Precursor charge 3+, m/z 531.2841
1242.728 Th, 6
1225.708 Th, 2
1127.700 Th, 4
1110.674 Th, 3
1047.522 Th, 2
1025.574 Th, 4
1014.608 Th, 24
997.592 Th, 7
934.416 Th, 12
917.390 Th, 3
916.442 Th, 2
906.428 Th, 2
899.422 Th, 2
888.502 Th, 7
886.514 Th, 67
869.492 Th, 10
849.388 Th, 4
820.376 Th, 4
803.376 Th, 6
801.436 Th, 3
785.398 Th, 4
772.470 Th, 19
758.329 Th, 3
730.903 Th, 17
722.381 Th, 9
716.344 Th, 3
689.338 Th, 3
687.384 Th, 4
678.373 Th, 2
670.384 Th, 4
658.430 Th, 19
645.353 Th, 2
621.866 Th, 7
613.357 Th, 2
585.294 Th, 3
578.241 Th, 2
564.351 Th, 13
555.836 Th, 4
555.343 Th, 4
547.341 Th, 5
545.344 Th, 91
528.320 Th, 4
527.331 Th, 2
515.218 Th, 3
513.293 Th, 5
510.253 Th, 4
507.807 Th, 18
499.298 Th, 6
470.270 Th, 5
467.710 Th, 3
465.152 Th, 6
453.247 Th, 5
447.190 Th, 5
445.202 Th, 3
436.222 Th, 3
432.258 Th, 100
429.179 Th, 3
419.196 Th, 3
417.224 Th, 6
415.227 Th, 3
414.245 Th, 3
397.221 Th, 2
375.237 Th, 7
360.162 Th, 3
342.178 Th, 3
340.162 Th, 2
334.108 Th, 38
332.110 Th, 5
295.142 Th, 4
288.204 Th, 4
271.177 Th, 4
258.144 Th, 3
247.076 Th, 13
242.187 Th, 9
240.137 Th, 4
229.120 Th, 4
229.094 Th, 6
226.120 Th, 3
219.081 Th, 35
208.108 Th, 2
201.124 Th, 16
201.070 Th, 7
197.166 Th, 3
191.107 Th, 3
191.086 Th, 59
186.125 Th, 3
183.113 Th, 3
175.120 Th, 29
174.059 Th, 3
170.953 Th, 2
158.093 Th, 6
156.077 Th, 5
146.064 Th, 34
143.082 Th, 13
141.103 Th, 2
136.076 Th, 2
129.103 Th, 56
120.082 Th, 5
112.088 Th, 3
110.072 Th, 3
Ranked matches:
* MSMDLKNNLLGSLR	99%
Share of listed intensity explained: 75% | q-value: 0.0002 | From protein: Triacylglycerol hydrolase DDHD2 (DDHD2, O94830) | Location: 582-595 | Precursor neutral mass: 1590.830 Da
Peak identities:
Imm-R-NH3	112.088
y1-NH3	158.093
y1	175.120
int SL-H2O	183.113
a2	191.086
b2-H2O	201.070
int SL	201.124
b2	219.081
int NN	229.094
int DL	229.120
int LGS-H2O	240.137
int LK	242.187
int MD	247.076
int LGS	258.144
y2-NH3	271.177
y2	288.204
b3-H2O	332.110
int SMD	334.108
int NNL	342.178
int MDL	360.162
y3	375.237
y4-H2O	414.245
y4-NH3	415.227
y4	432.258
int SMDL	447.190
b4	465.152
b8 2+	467.710
y9-NH3 2+	499.298
y9 2+	507.807
y5-H2O	527.331
y5-NH3	528.320
y5	545.344
y10-H2O 2+	555.343
y10-NH3 2+	555.836
y10 2+	564.351
b5	578.241
y11-NH3 2+	613.357
y11 2+	621.866
y6	658.430
y12-H2O 2+	678.373
y12 2+	687.384
y13-NH3 2+	722.381
y13 2+	730.903
y7	772.470
b7	820.376
y8-NH3	869.492
y8	886.514
a8	906.428
b8-NH3	917.390
b8	934.416
y9-NH3	997.592
y9	1014.608
y10-NH3	1110.674
y10	1127.700
y11-NH3	1225.708
y11	1242.728

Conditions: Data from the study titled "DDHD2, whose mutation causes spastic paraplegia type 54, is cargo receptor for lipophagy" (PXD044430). Species of origin: Homo sapiens. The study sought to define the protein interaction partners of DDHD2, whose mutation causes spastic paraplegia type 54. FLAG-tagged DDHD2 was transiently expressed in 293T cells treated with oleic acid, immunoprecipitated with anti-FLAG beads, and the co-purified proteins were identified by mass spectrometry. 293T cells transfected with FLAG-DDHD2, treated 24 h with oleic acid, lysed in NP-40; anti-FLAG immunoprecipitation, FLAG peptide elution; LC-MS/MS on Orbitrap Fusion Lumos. Experimental condition: strain: 293T; material: cell lysate; genotype: FLAG-DDHD2 overexpression; treatment: oleic acid; extract: anti-FLAG immunoprecipitation. Cleavage enzyme: trypsin. Spectra were recorded on Orbitrap Fusion Lumos using HCD fragmentation.